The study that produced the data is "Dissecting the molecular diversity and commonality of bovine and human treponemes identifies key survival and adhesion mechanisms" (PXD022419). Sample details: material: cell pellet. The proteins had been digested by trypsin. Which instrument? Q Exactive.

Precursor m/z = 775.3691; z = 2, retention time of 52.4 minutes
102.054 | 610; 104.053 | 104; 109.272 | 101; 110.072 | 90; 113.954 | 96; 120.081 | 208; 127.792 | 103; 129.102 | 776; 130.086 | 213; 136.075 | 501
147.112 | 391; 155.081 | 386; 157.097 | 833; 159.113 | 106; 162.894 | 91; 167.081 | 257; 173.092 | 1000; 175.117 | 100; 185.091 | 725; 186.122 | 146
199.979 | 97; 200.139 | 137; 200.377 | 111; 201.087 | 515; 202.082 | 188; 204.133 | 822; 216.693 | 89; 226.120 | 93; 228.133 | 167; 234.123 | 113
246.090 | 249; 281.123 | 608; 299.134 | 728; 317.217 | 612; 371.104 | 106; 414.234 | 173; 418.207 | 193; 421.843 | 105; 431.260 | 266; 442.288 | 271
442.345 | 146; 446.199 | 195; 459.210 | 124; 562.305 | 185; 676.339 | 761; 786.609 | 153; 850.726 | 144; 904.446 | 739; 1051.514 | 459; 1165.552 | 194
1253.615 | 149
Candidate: AEPSNFEVNMNLGK, 0.99
Precursor mass error: -0.4 ppm | Neutral mass: 1548.724 Da
Explained peaks: {"imm E": 102.05, "imm M": 104.05, "imm F": 120.08, "y1-H2O": 129.10, "y1-NH3": 130.09, "y1": 147.11, "int(PS-CO)": 157.10, "int(PS-H2O)": 167.08, "a2": 173.09, "int(PS)": 185.09, "y2-H2O": 186.12, "int(NL-CO)": 200.14, "b2": 201.09, "int(SN)": 202.08, "y2": 204.13, "int(NL)": 228.13, "int(NM)": 246.09, "int(PSN-H2O)": 281.12, "int(PSN)": 299.13, "y3": 317.22, "y4-NH3": 414.23, "y4": 431.26, "int(PSNF)": 446.20, "y5": 562.31, "y6": 676.34, "y8": 904.45, "y9": 1051.51, "y10": 1165.55}